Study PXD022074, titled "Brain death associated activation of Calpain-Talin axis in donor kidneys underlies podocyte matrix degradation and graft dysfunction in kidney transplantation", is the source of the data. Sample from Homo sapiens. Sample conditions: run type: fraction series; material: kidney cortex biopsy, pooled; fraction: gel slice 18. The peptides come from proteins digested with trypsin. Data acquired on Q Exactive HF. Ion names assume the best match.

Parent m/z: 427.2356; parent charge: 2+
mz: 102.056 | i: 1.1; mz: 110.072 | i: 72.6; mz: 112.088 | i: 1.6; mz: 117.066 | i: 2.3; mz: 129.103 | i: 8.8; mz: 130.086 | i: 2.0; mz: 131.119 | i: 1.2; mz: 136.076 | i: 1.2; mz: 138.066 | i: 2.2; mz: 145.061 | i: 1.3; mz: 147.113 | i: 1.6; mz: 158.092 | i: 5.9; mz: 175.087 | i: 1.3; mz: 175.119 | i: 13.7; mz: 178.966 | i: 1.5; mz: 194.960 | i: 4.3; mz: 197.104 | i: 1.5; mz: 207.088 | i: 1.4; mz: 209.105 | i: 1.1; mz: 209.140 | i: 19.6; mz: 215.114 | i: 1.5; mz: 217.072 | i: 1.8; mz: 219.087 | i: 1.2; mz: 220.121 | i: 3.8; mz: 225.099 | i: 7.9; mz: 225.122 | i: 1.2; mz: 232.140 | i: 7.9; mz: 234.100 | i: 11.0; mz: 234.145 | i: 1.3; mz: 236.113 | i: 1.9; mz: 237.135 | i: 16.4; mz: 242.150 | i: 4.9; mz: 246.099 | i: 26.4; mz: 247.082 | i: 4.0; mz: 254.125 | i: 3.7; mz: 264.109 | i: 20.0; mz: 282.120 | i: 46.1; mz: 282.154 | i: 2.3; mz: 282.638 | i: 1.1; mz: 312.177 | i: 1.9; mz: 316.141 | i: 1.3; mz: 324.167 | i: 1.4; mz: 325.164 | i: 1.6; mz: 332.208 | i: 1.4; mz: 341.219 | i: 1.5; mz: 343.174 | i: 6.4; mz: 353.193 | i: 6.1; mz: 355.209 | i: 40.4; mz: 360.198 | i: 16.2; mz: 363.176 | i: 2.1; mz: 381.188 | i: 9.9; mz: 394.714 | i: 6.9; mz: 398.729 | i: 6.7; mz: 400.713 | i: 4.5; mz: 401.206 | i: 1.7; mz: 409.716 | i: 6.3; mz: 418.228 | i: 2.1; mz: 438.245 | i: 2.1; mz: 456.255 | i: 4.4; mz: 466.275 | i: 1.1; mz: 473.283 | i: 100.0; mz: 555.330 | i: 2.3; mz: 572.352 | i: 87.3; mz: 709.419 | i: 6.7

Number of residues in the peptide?
The peptide has 8 residues.

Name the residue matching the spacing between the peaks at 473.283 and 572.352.
The step is 99.069; valine (V) has residue mass 99.068 and matches it.

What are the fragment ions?
imm H = 110.072, imm R-NH3 = 112.088, a2 = 117.066, b2 = 145.061, y1-NH3 = 158.092, y1 = 175.119, SH-CO internal = 197.104, SH-H2O internal = 207.088, HV-CO internal = 209.140, y2-NH3 = 215.114, SH internal = 225.099, y2 = 232.140, HV internal = 237.135, LQ internal = 242.150, a3 = 254.125, b3-H2O = 264.109, b3 = 282.120, SHV internal = 324.167, VLQ internal = 341.219, y3-NH3 = 343.174, a4 = 353.193, y6++ = 355.209, y3 = 360.198, b4-H2O = 363.176, b4 = 381.188, y7++ = 398.729, parent-H2O++ = 418.228, y4-NH3 = 456.255, y4 = 473.283, y5-NH3 = 555.330, y5 = 572.352

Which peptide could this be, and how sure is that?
{"GSHVLQGR": "firm"}

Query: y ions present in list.
y1, y2, y3, y4, y5, y6 and y7.

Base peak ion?
The peak at m/z 473.283 is assigned to y4, which represents the last 4 residues (LQGR), charge 1+.

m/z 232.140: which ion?
m/z 232.140 is due to y2, that is, the last 2 residues (GR), charge 1+.

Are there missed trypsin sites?
Zero missed sites.